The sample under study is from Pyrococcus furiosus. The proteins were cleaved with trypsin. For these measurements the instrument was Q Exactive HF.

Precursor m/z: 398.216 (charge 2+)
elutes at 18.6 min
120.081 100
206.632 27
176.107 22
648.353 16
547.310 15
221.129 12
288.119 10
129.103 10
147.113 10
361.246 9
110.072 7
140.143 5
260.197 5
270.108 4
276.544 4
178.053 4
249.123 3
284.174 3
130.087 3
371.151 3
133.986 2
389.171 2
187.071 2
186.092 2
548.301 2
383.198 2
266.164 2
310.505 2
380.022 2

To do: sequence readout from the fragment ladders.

Precursor neutral mass is 794.417 Da (m/z 398.216, charge state 2+).

From a start of water plus a proton (19.018), the y ions read from the C-terminal end:
y1 147.113: +128.095 = K
y2 260.197: +113.084 = L/I
y3 361.246: +101.049 = T
y ion 547.310: +186.064 = possibly W, or A + D, or E + G (order not shown)
y ion 648.353: +101.043 = T
From the last y ion to the intact peptide (MH+): 147.07 = F

These steps get as far as FT<gap 186.064>TLK, leaving the gaps open. Mass does not tell L from I, so L stands for either.

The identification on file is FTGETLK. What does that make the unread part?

The gap of 186.064 is GE, calculated 186.064.
Calculated mass 794.417 Da; observed 794.417 Da.

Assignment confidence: 0.99
Explained peaks:
120.081,imm F
129.103,y1-H2O
130.087,y1-NH3
147.113,y1
187.071,int(GE)
221.129,a2
249.123,b2
260.197,y2
270.108,int(TGE-H2O)
288.119,int(TGE)
361.246,y3
547.310,y5
648.353,y6